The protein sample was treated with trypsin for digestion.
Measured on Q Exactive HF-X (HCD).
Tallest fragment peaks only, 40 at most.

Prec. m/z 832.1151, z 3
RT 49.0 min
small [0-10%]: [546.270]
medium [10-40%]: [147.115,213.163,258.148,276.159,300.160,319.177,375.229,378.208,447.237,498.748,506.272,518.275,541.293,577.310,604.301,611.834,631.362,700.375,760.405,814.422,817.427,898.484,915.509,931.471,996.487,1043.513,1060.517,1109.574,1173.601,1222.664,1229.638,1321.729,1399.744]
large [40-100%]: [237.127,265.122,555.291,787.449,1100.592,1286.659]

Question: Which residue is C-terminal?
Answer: Arginine, written R.

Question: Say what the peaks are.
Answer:
- 319.177: y3 +SGR
- 447.237: y4 +Q
- 518.275: y5 +A
- 631.362: y6 +L
- 760.405: y7 +E
- 817.427: y8 +G
- 931.471: y9 +N
- 1060.517: y10 +E
- 1173.601: y11 +L
- 996.487: b9
- 498.748: b9(2+)
- 1109.574: b10 +I
- 555.291: b10(2+)
- 1222.664: b11 +L
- 611.834: b11(2+)
- 1321.729: b12 +V
- 300.160: internal GEL

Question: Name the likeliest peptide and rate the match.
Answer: LSSVQHSEQILVLENGELAQSGR - 0.99
Another precursor seems to contribute: TYLGEGQQPLAMVEK, 2+, precursor 832.43. Ions: y1 147.115, b2 265.122, y2 276.159, y3 375.229, b3 378.208, y4 506.272, y5 577.310, y7 787.449, y8 915.509, y10 1100.592, y11 1229.638, y12 1286.659, y13 1399.744